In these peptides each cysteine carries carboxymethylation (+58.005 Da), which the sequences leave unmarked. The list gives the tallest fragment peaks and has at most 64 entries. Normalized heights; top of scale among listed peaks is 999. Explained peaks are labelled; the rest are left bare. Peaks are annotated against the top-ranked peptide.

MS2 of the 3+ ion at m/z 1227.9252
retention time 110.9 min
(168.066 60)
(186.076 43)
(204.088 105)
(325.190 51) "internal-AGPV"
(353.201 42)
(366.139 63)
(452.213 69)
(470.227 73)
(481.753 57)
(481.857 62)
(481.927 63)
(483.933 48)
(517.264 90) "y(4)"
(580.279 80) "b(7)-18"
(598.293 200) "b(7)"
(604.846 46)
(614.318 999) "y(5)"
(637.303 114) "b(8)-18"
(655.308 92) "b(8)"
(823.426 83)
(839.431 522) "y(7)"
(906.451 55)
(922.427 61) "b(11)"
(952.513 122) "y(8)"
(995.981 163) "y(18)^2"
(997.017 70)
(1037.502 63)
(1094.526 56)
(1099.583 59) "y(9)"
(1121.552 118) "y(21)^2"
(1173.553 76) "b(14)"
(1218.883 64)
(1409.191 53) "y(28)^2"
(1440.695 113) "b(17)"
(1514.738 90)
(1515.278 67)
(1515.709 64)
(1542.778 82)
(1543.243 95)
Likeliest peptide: TGDAGPVGPP[+15.9949]GPPGP[+15.9949]PGPPGPPSGGFDFSFLPQPP[+15.9949]QEK, 15%; alternatively TGDAGPVGP[+15.9949]PGPPGPP[+15.9949]GPPGPPSGGFDFSFLPQPP[+15.9949]QEK, 15%; alternatively something else, 70%

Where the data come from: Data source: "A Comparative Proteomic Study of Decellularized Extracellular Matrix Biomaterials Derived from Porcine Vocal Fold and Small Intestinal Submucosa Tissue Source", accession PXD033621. Source species: Sus scrofa. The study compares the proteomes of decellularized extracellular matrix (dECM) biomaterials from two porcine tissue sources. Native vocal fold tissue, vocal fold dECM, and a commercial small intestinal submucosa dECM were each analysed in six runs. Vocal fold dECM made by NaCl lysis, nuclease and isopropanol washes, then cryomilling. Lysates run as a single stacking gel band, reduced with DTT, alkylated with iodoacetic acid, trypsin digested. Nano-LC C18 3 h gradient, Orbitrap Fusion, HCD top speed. Recorded for this sample: material: vocal fold; treatment: decellularized. Protein digestion was performed with trypsin. MS used: Orbitrap Fusion.